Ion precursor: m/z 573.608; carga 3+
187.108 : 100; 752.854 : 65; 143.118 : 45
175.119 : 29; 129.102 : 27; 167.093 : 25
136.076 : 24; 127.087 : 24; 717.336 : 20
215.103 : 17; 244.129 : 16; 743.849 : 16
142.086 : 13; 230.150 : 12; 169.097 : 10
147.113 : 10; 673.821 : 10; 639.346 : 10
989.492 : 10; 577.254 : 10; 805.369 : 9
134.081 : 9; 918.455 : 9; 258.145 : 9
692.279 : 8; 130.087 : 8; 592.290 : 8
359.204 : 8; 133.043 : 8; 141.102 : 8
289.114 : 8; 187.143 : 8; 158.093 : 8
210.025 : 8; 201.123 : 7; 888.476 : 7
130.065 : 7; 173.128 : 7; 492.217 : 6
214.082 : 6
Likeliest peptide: DVASYH[Carbamidomethyl]ALLDREESG - 90%
PTMs: carbamidomethylation on H6
Calculated mass: 1717.7907 Da
Explained intensity: 49%
Bond coverage: 9 of 14
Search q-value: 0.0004
Species: Homo sapiens
Order taken from the database: D1-V2, R11-G15
Labelled peaks: {"y5": 577.25, "y6": 692.28, "y7": 805.37, "y8": 918.46, "y9": 989.49, "y10(2+)": 592.29, "y11(2+)": 673.82, "y12(2+)": 717.34, "y13(2+)": 752.85, "b2": 215.10, "y13-H2O(2+)": 743.85, "a2": 187.11, "a3": 258.15, "immonium Y": 136.08}

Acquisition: The material is from Homo sapiens. Recorded for this sample: material: lens fiber cells; extract: urea-insoluble fraction; lens region: cortex. Protein cleavage by trypsin. MS2 spectra: HCD, acquired on Q Exactive.